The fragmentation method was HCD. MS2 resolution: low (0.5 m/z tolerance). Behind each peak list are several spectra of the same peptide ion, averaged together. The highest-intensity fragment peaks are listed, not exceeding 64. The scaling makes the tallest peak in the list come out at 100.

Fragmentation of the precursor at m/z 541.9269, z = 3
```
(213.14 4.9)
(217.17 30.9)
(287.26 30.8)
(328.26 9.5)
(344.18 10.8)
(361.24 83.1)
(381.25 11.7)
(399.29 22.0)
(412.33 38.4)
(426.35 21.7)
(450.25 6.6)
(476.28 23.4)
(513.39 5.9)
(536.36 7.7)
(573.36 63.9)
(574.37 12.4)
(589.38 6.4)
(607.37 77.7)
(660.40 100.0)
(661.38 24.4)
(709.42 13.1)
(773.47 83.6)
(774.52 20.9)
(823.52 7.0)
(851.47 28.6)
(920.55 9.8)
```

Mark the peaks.
361.24	y3 +GER
476.28	y4 +D
573.36	y5 +P
660.40	y6 +S
773.47	y7 +I
920.55	y8 +F
607.37	b5
851.47	b7 +PF
426.35	b7++
328.26	b3-H2O
589.38	b5-H2O
823.52	a7
287.26	y5++ or y2-NH3
536.36	p-H2O+++
574.37	y5 13C
661.38	y6 13C
774.52	y7 13C

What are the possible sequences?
{"AHHFNPFISPDGER": "confident"}

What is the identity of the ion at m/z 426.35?
That's b7++ at m/z 426.35, in other words the first 7 residues (AHHFNPF), charge 2+.